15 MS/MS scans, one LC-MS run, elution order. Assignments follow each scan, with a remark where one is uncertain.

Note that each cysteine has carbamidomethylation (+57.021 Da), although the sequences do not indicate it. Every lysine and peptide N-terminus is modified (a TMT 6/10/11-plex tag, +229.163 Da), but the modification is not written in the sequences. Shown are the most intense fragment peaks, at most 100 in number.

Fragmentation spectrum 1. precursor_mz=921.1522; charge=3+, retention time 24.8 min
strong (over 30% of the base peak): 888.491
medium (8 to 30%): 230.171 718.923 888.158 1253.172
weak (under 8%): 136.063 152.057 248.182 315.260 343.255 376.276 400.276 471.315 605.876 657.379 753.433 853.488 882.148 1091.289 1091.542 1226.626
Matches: {"LGAGEGGEASVS[Phospho]PEKTSTTSK selected as M+1": 0.90}
Calculated monoisotopic mass: 2759.4199 Da
Species: Homo sapiens
Labelled peaks:
  230.171 cleaved tag
  315.260 a1
  343.255 b1
  376.276 y1
  400.276 b2
  471.315 b3
  605.876 y7^2
  657.379 b5
  718.923 y9^2
  753.433 y10-H3PO4^2
  853.488 y6
  888.158 p-H3PO4^3
  888.491 p-H3PO4^3+i
  1226.626 b12-H3PO4

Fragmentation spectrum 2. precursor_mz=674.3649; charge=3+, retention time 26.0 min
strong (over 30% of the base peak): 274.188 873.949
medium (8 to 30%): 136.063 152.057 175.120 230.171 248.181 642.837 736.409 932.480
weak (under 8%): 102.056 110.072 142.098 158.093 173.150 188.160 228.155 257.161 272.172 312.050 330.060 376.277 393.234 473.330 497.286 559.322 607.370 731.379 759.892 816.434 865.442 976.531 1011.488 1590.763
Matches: {"YTLETRPNQEGIDVR selected as M+1": 0.90}
Calculated monoisotopic mass: 2019.0588 Da
Labelled peaks:
  102.056 imm E
  158.093 y1-NH3
  175.120 y1
  230.171 cleaved tag
  257.161 y2-NH3
  274.188 y2
  393.234 b1
  497.286 b6^2
  559.322 y5
  607.370 b3
  642.837 y11^2
  731.379 b10^2
  736.409 b4
  759.892 b11^2
  865.442 b13-NH3^2
  873.949 b13^2
  976.531 b6-NH3

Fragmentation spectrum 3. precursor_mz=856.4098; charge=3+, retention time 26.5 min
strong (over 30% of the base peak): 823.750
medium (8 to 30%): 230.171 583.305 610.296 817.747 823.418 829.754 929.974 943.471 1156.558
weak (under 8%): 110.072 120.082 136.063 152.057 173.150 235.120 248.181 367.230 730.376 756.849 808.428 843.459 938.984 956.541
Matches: {"HTDFLLPHERAS[Phospho]QDGSGFSR selected as M+1": 0.90}
Calculated monoisotopic mass: 2565.1965 Da
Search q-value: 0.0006
Species: Homo sapiens
Labelled peaks:
  110.072 imm H
  120.082 imm F
  230.171 cleaved tag
  367.230 b1
  583.305 b3
  610.296 y6
  730.376 b4
  756.849 y14-H3PO4^2
  808.428 b12-H3PO4^2
  823.418 p-H3PO4^3
  823.750 p-H3PO4^3+i
  843.459 b5
  929.974 b14-H3PO4^2
  943.471 y17-H3PO4^2
  956.541 b6

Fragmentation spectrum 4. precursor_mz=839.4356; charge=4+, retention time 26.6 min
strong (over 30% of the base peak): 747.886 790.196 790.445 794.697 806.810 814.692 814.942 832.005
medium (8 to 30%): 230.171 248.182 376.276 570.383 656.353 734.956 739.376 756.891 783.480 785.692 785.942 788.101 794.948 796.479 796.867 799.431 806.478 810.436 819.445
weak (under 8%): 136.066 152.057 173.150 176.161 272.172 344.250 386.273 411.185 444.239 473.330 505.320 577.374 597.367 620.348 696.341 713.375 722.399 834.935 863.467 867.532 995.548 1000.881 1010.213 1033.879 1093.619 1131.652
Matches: {"RAASS[Phospho]DQLRDNS[Phospho]PPPAFKPEPPK selected as M+2": 0.55, "RAAS[Phospho]SDQLRDNS[Phospho]PPPAFKPEPPK selected as M+2": 0.40}
Species: Homo sapiens
Labelled peaks (top candidate):
  230.171 cleaved tag
  376.276 y1
  386.273 b1
  473.330 y2
  570.383 y3
  577.374 y6^2
  597.367 b4-H2O
  656.353 b10-H3PO4^2
  696.341 b10-H2O^2
  713.375 b11-H3PO4^2
  734.956 y9^2
  783.480 y10^2
  796.479 y5
  799.431 b6-H3PO4
  819.445 y17^3
  832.005 y11^2
  867.532 int PPPAFK

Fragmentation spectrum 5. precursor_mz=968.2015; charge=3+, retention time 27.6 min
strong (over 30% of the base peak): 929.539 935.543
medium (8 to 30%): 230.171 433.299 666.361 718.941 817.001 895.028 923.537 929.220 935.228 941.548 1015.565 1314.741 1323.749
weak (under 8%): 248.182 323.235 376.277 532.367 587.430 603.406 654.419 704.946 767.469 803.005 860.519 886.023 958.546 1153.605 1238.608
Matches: {"KFSKEEPVSS[Phospho]GPEEAVGK selected as M+1": 0.95, "KFSKEEPVS[Phospho]SGPEEAVGK selected as M+1": 0.05}
Calculated monoisotopic mass: 2900.5708 Da
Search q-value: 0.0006
Species: Homo sapiens
Labelled peaks (top candidate):
  230.171 cleaved tag
  376.277 y1
  433.299 y2
  532.367 y3
  587.430 b1
  603.406 y4
  654.419 b5^2
  718.941 b6^2
  767.469 b7^2
  817.001 b8^2
  860.519 b9^2
  895.028 b10-H3PO4^2
  923.537 b11-H3PO4^2
  958.546 y7
  1015.565 y8

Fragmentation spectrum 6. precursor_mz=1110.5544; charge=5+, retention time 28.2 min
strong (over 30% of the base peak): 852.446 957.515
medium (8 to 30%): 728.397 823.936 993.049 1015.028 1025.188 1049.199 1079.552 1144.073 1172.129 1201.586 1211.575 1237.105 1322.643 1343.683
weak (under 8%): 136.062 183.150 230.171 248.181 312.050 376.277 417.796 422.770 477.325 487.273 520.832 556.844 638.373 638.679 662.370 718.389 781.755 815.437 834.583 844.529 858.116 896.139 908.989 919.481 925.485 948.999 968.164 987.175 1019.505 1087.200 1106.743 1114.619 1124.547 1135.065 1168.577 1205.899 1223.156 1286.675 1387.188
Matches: {"QEKPVNGEDKGDSGVDTQNSEGNADEEDPLGPNCYYDKTK selected as M+3": 0.80, "QEKPVNGEDKGDSGVDTQNSEGN[Deamidated]ADEEDPLGPNCYYDKTK selected as M+2": 0.10, "QEKPVNGEDKGDSGVDTQN[Deamidated]SEGNADEEDPLGPNCYYDKTK selected as M+2": 0.10}
Species: Homo sapiens
Labelled peaks (top candidate):
  230.171 cleaved tag
  376.277 y1
  417.796 y3^2
  422.770 b3^2
  477.325 y2
  487.273 b2
  520.832 b5^2
  556.844 y5^2
  638.373 y6^2
  638.679 y12^3
  662.370 b12^3
  718.389 y7^2
  728.397 b9^2
  781.755 b16^3
  815.437 b17^3
  823.936 y9^2
  834.583 y3
  844.529 b3
  852.446 y10^2
  858.116 b18^3
  896.139 b19^3
  908.989 y11^2
  948.999 y12-NH3^2
  957.515 y12^2
  968.164 b21^3
  987.175 b22^3
  993.049 b12^2
  1015.028 y13^2
  1025.188 b23^3
  1079.552 y14^2
  1087.200 b25^3
  1114.619 b15^2
  1135.065 y15-H2O^2
  1144.073 y15^2
  1172.129 b16^2
  1201.586 y16^2
  1211.575 b28^3
  1237.105 y17^2
  1286.675 b18^2
  1322.643 y19^2
  1387.188 p^4

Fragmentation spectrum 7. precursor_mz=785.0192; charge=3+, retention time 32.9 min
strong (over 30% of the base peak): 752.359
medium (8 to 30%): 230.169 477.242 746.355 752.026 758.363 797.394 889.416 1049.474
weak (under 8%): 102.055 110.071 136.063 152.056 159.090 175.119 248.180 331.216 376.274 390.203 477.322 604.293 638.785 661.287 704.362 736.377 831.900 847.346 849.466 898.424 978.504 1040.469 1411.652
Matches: {"TFNGSIELCRADS[Phospho]DSSQR selected as M+1": 0.95}
Calculated monoisotopic mass: 2351.0416 Da
Species: Homo sapiens
Labelled peaks:
  102.055 imm E
  175.119 y1
  230.169 cleaved tag
  331.216 b1
  390.203 y3
  477.242 y4
  638.785 y11-H3PO4^2
  661.287 y6-H3PO4
  704.362 b10^2
  736.377 b5
  752.026 p-H3PO4^3
  752.359 p-H3PO4^3+i
  797.394 b12^2
  831.900 b13-H3PO4^2
  847.346 y8-H3PO4
  849.466 b6
  889.416 b14-H3PO4^2
  978.504 b7
  1040.469 b17-H3PO4^2

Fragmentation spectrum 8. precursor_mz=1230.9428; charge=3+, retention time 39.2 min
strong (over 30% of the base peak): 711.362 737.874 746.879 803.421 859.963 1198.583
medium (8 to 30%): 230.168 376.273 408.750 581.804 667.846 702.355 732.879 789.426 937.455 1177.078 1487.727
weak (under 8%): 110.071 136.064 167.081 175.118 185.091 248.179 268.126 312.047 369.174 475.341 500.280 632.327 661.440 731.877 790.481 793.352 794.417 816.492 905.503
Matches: {"NKDSGSDTASAIIPSTTPS[Phospho]VDSDDESVVK selected as M+1": 0.45, "NKDSGSDTASAIIPSTTPSVDS[Phospho]DDESVVK selected as M+1": 0.40, "NKDSGSDTASAIIPSTT[Phospho]PSVDSDDESVVK selected as M+1": 0.05}
Species: Homo sapiens
Labelled peaks (top candidate):
  167.081 int PS-H2O
  185.091 int PS
  230.168 cleaved tag
  376.273 y1
  408.750 b3^2
  475.341 y2
  581.804 b7^2
  632.327 b8^2
  661.440 y4
  667.846 b9^2
  702.355 b10-H2O^2
  711.362 b10^2
  737.874 b11-H2O^2
  746.879 b11^2
  790.481 y5
  793.352 y12^2
  794.417 b12-H2O^2
  803.421 b12^2
  816.492 b3
  859.963 b13^2
  905.503 y6
  937.455 y16-H3PO4^2
  1487.727 y12-H3PO4

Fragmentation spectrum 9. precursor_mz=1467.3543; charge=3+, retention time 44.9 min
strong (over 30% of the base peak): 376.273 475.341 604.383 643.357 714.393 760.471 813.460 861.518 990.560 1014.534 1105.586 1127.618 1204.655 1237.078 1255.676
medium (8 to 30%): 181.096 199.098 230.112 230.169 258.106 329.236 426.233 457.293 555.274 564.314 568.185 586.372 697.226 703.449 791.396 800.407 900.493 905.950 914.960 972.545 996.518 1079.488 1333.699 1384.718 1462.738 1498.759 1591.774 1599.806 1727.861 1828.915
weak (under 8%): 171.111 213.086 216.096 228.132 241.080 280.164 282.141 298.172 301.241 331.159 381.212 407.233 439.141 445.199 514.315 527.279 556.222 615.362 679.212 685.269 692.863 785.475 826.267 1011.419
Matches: {"VQGEAVSNIQENTQTPTVQEES[Phospho]EEEEVDETGVEVK selected as M+1": 0.65, "VQGEAVSNIQENTQTPT[Phospho]VQEESEEEEVDETGVEVK selected as M+1": 0.30}
Species: Homo sapiens
Labelled peaks (top candidate):
  171.111 int AV
  216.096 int NT
  228.132 int NI
  230.112 int TQ
  230.169 cleaved tag
  258.106 int QE
  280.164 int PTV-H2O
  298.172 int PTV
  301.241 a1
  329.236 b1
  331.159 int TQT
  376.273 y1
  426.233 int PTVQ
  445.199 int NTQT
  457.293 b2
  475.341 y2
  514.315 b3
  555.274 int PTVQE
  586.372 y3-H2O
  604.383 y3
  615.362 a4
  643.357 b4
  703.449 y4
  714.393 b5
  760.471 y5
  813.460 b6
  861.518 y6
  900.493 b7
  972.545 y7-H2O
  990.560 y7
  996.518 b8-H2O
  1014.534 b8
  1105.586 y8
  1127.618 b9
  1204.655 y9
  1237.078 y20-H3PO4^2
  1255.676 b10
  1333.699 y10
  1384.718 b11
  1462.738 y11
  1498.759 b12
  1591.774 y12
  1599.806 b13
  1727.861 b14
  1828.915 b15

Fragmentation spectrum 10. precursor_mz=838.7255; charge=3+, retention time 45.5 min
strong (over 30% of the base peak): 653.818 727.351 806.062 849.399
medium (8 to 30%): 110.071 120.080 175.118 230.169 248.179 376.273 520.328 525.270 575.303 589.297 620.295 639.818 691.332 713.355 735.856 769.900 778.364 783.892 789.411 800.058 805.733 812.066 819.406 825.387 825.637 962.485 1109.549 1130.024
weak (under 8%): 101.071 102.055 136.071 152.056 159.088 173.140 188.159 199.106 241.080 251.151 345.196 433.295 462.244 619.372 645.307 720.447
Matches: {"DRFFQGS[Phospho]QEFLASASASAER selected as M+1": 0.99}
Calculated monoisotopic mass: 2512.1587 Da
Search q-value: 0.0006
Species: Homo sapiens
Labelled peaks:
  101.071 imm Q
  102.055 imm E
  120.080 imm F
  175.118 y1
  230.169 cleaved tag
  251.151 b2^2
  345.196 b1
  462.244 b5^2
  525.270 b7-H3PO4^2
  589.297 b8-H3PO4^2
  620.295 y6
  653.818 b9-H3PO4^2
  691.332 y7
  727.351 b10-H3PO4^2
  778.364 y8
  783.892 b11-H3PO4^2
  805.733 p-H3PO4^3
  806.062 p-H3PO4^3+i
  819.406 b12-H3PO4^2
  849.399 y9
  962.485 y10
  1109.549 y11

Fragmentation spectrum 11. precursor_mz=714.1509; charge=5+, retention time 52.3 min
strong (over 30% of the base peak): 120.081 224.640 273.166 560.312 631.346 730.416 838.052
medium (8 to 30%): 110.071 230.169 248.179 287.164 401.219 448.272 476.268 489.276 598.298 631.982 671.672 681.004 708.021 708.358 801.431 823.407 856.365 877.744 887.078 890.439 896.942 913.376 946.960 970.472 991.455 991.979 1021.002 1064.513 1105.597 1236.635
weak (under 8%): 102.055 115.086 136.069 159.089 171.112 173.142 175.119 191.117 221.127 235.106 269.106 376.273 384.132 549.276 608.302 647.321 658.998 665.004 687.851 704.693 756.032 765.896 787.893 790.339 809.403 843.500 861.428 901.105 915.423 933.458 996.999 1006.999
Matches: {"M[Oxidation]YPIDFEKDDDSNFHMDFIVAASNLR selected as M+2": 0.85}
Calculated monoisotopic mass: 3563.7107 Da
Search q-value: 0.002
Species: Homo sapiens
Labelled peaks:
  102.055 imm E
  110.071 imm H
  120.081 imm F
  175.119 y1
  230.169 cleaved tag
  384.132 int HMD
  476.268 b2-CH4SO
  489.276 y4
  560.312 y5
  631.346 y6
  730.416 y7
  801.431 b5-CH4SO
  843.500 y8
  861.428 y15^2
  1105.597 y10
  1236.635 y11

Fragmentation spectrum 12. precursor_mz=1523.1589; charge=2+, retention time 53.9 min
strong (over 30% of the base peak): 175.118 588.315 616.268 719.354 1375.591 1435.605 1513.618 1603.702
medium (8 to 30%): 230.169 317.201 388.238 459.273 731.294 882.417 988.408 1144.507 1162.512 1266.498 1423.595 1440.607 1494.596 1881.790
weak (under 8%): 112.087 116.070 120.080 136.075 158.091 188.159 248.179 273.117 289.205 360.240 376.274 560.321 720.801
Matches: {"SAAEMYGSSFDLDYDFQRDYYDR selected as M+2": 0.99}
Calculated monoisotopic mass: 3042.3181 Da
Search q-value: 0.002
Species: Homo sapiens
Labelled peaks:
  112.087 imm R-NH3
  120.080 imm F
  136.075 imm Y
  158.091 y1-NH3
  175.118 y1
  230.169 cleaved tag
  273.117 y2-NH3
  289.205 a1
  317.201 b1
  360.240 a2
  388.238 b2
  459.273 b3
  560.321 a4
  588.315 b4
  616.268 y4
  719.354 b5
  731.294 y5
  882.417 b6
  1144.507 y8-H2O
  1162.512 y8
  1375.591 b11
  1440.607 y10
  1603.702 b13
  1881.790 b15

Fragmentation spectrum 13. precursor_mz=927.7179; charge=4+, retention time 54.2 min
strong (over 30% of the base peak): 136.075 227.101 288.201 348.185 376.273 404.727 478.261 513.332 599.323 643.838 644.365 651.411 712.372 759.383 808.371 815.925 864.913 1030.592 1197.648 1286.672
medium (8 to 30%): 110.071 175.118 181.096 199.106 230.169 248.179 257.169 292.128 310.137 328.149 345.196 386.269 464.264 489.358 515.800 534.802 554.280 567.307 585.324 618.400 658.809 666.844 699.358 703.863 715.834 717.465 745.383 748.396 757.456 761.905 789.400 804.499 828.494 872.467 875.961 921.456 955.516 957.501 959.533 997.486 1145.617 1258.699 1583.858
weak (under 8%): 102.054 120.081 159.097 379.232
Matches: {"RPVS[Phospho]PYSGYNGQLLTSVYQPTEMALMHK selected as M+2": 0.80, "RPVSPYS[Phospho]GYNGQLLTSVYQPTEMALMHK selected as M+2": 0.15}
Species: Homo sapiens
Labelled peaks (top candidate):
  102.054 imm E
  110.071 imm H
  136.075 imm Y
  181.096 int PT-H2O
  199.106 int PT
  230.169 cleaved tag
  257.169 y2^2
  292.128 int YQ
  310.137 int PTE-H2O
  328.149 int PTE
  376.273 y1
  379.232 y4^2
  386.269 b1
  513.332 y2
  643.838 y9^2
  644.365 y3
  651.411 b4-H3PO4
  658.809 b9^2
  666.844 b10-H3PO4^2
  699.358 y10-NH3^2
  715.834 b10^2
  757.456 y4
  759.383 b12-H3PO4^2
  789.400 y11^2
  808.371 b12^2
  815.925 b13-H3PO4^2
  828.494 y5
  864.913 b13^2
  872.467 b14-H3PO4^2
  921.456 b14^2
  959.533 y6
  1286.672 y9

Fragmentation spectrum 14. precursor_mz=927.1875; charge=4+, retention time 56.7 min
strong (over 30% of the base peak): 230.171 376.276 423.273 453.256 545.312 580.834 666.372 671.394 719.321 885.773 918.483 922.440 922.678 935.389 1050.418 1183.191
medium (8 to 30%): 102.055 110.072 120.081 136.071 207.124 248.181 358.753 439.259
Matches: {"ENMDTDDERQYQDFLEDLEEDEAIRK selected as M+1": 0.80}
Labelled peaks:
  102.055 imm E
  120.081 imm F
  230.171 cleaved tag
  358.753 y4^2
  376.276 y1
  423.273 y5^2
  545.312 y7^2
  666.372 y9^2
  719.321 b4
  885.773 y19^3
  918.483 y13^2
  922.440 p-H2O^4
  922.678 p-NH3^4
  935.389 b6
  1050.418 b7

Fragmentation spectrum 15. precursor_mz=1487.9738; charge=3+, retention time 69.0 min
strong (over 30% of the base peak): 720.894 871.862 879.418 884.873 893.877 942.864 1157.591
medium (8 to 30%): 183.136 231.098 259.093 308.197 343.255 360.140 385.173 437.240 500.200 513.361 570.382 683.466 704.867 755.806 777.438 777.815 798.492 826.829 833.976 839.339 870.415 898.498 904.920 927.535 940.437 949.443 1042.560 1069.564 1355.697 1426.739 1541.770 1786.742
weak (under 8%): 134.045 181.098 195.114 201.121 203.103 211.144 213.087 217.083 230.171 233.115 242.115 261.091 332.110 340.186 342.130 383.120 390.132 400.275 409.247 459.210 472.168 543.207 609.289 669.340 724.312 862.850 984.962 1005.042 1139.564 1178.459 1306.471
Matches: {"LGLGIDEDDPTADDTSAAVTEEMPPLEGDDDTS[Phospho]RMEEVD selected as M+2": 0.60, "LGLGIDEDDPTADDTSAAVTEEMPPLEGDDDT[Phospho]SRMEEVD selected as M+2": 0.30}
Species: Homo sapiens
Labelled peaks (top candidate):
  134.045 y1
  195.114 int PP
  201.121 int VT
  203.103 int TE-CO
  211.144 int PL
  213.087 int DP
  217.083 int DT
  230.171 cleaved tag
  231.098 int TE
  233.115 y2
  259.093 int EE
  261.091 int EM
  308.197 int PPL
  332.110 int DDT
  340.186 int PLE
  342.130 int TEE-H2O
  343.255 b1
  360.140 int TEE
  385.173 int DPTA
  390.132 int EEM
  400.275 b2
  437.240 int PPLE
  459.210 int VTEE
  500.200 int PTADD
  513.361 b3
  570.382 b4
  609.289 int PPLEGD
  683.466 b5
  798.492 b6
  893.877 y16-H3PO4^2
  927.535 b7
  942.864 y16^2
  1042.560 b8
  1157.591 b9
  1178.459 y10-H3PO4
  1355.697 b11
  1426.739 b12
  1541.770 b13
  1786.742 y16-H3PO4

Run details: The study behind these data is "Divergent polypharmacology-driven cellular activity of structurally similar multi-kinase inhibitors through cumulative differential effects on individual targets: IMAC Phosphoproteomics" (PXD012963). The specimen is from Homo sapiens. Recorded for this sample: strain: NCI-H1155; material: cells; health: lung cancer cell line; dose: 1 µM; time: 3 h; extract: IMAC phosphopeptide enrichment; tmt channels: DMSO vehicle, foretinib, cabozantinib (duplicates each). Enzymatic digestion was performed using trypsin. MS used: Q Exactive.